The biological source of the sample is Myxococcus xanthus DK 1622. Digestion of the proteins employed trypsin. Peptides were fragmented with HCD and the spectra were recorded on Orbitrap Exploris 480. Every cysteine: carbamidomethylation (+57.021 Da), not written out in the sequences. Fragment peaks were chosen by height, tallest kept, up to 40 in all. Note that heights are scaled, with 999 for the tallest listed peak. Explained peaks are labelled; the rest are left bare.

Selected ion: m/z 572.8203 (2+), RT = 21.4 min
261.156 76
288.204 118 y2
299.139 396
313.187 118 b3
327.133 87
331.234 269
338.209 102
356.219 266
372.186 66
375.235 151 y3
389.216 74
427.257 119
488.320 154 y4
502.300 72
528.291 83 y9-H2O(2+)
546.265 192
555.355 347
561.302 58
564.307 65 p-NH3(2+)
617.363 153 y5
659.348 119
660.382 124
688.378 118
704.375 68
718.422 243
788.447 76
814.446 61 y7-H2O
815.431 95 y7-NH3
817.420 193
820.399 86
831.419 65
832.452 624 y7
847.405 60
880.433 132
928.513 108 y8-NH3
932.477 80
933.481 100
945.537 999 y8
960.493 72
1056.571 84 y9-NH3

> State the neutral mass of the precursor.
1143.626 Da, where the mass equals 2 times (m/z − 1.00728).

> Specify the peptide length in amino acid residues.
It contains 10 residues.

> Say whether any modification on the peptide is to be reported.
No, none.

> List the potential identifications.
AQLNTEISLR, 0.99

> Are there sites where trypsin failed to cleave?
Missed cleavages: none.

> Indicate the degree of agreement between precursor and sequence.
From the calculated m/z, 572.8197, an error of +1.1 ppm follows.

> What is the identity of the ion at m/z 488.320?
The identity of the m/z 488.320 peak is y4: the last 4 residues (ISLR), charge 1+.